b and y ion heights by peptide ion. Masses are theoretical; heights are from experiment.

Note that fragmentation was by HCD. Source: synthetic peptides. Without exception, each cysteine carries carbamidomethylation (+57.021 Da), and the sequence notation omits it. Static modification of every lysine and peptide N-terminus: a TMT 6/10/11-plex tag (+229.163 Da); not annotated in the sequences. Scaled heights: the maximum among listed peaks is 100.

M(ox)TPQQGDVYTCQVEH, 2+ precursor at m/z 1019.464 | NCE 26
156.077, 100 "y(1)"
285.119, 59 "y(2)"
377.206, 18 "b(1)"
384.188, 27 "y(3)"
478.253, 36 "b(2)"
512.246, 9 "y(4)"
672.277, 18 "y(5)"
703.365, 9 "b(4)"
773.325, 23 "y(6)"
831.423, 14 "b(5)"
936.388, 18 "y(7)"
1003.472, 32 "b(7)"
1035.456, 18 "y(8)"
1102.540, 36 "b(8)"
1207.505, 9 "y(10)"
1265.603, 32 "b(9)"
1366.651, 14 "b(10)"
1526.682, 5 "b(11)"
1560.675, 9 "y(13)"
1654.740, 5 "b(12)"
1753.809, 9 "b(13)"
1882.851, 5 "b(14)"

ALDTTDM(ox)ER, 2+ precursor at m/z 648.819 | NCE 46
175.119, 100 "y(1)"
301.207, 55 "b(1)"
304.162, 20 "y(2)"
414.291, 26 "b(2)"
451.197, 3 "y(3)"
529.318, 88 "b(3)"
630.366, 18 "b(4)"
731.414, 11 "b(5)"
846.441, 36 "b(6)"

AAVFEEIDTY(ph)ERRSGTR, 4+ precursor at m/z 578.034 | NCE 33
175.119, 3 "y(1)"
244.812, 4 "y(6)(3+)"
288.664, 1 "y(5)(2+)"
301.207, 3 "b(1)"
366.715, 9 "y(6)(2+)"
372.244, 25 "b(2)"
402.519, 19 "y(9)(3+)"
420.220, 3 "y(4)"
431.236, 2 "y(7)(2+)"
440.861, 5 "y(10)(3+)"
471.313, 96 "b(3)"
478.556, 26 "y(11)(3+)"
521.570, 14 "y(12)(3+)"
552.751, 11 "y(8)(2+)"
564.584, 7 "y(13)(3+)"
603.275, 45 "y(9)(2+)"
613.607, 6 "y(14)(3+)"
618.381, 54 "b(4)"
660.788, 100 "y(10)(2+)"
712.338, 1 "b(16)(3+)"
717.330, 42 "y(11)(2+)"
747.424, 33 "b(5)"
781.852, 26 "y(12)(2+)"
846.373, 13 "y(13)(2+)"
876.466, 30 "b(6)"
919.907, 3 "y(14)(2+)"
1104.578, 2 "b(8)"

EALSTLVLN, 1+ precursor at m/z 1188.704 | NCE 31
359.213, 13 "b(1)"
430.250, 22 "b(2)"
543.334, 33 "b(3)"
630.366, 30 "b(4)"
731.414, 56 "b(5)"
844.498, 85 "b(6)"
943.566, 100 "b(7)"
1056.650, 35 "b(8)"

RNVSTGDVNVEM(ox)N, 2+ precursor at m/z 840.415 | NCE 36
133.061, 16 "y(1)"
280.096, 30 "y(2)"
386.271, 4 "b(1)"
409.139, 4 "y(3)"
422.746, 1 "b(6)(2+)"
480.259, 83 "b(7)(2+)"
500.314, 3 "b(2)"
508.207, 1 "y(4)"
529.793, 14 "b(8)(2+)"
586.815, 100 "b(9)(2+)"
599.383, 3 "b(3)"
636.349, 27 "b(10)(2+)"
686.415, 2 "b(4)"
700.870, 46 "b(11)(2+)"
774.388, 4 "b(12)(2+)"
787.462, 1 "b(5)"
844.484, 1 "b(6)"
959.511, 22 "b(7)"
1058.579, 4 "b(8)"
1172.622, 10 "b(9)"
1271.691, 2 "b(10)"
1400.733, 2 "b(11)"

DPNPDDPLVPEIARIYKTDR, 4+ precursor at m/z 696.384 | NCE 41
175.119, 56 "y(1)"
290.146, 2 "y(2)"
345.197, 79 "b(1)"
391.194, 2 "y(3)"
442.250, 17 "b(2)"
455.612, 3 "y(9)(3+)"
456.261, 2 "y(5)(2+)"
512.803, 1 "y(6)(2+)"
530.977, 20 "y(11)(3+)"
556.293, 100 "b(3)"
564.000, 3 "y(12)(3+)"
626.372, 1 "y(8)(2+)"
634.045, 4 "y(14)(3+)"
653.346, 2 "b(4)"
682.914, 7 "y(9)(2+)"
747.435, 2 "y(10)(2+)"
748.451, 2 "y(4)"
768.373, 11 "b(5)"
795.962, 52 "y(11)(2+)"
845.496, 10 "y(12)(2+)"
883.399, 42 "b(6)"
902.038, 6 "y(13)(2+)"
911.515, 2 "y(5)"
950.565, 19 "y(14)(2+)"
980.452, 1 "b(7)"
1008.078, 1 "y(15)(2+)"
1024.599, 2 "y(6)"
1093.536, 2 "b(8)"

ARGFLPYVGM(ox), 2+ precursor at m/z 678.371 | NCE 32
166.053, 24 "y(1)"
223.075, 41 "y(2)"
301.207, 1 "b(1)"
322.143, 14 "y(3)"
387.745, 10 "b(5)(2+)"
436.271, 32 "b(6)(2+)"
457.308, 3 "b(2)"
514.330, 1 "b(3)"
517.803, 100 "b(7)(2+)"
567.337, 97 "b(8)(2+)"
582.259, 18 "y(5)"
595.848, 53 "b(9)(2+)"
661.398, 6 "b(4)"
695.343, 2 "y(6)"
774.482, 39 "b(5)"
871.535, 1 "b(6)"
1034.599, 50 "b(7)"
1133.667, 30 "b(8)"
1190.688, 13 "b(9)"

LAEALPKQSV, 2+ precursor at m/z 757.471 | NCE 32
343.254, 51 "b(1)"
414.291, 24 "b(2)"
543.334, 36 "b(3)"
591.387, 22 "b(7)(2+)"
614.371, 46 "b(4)"
655.416, 30 "b(8)(2+)"
690.435, 7 "y(4)"
698.932, 26 "b(9)(2+)"
727.455, 68 "b(5)"
787.488, 100 "y(5)"
824.508, 2 "b(6)"
900.572, 13 "y(6)"
971.609, 18 "y(7)"
1100.651, 12 "y(8)"
1171.688, 26 "y(9)"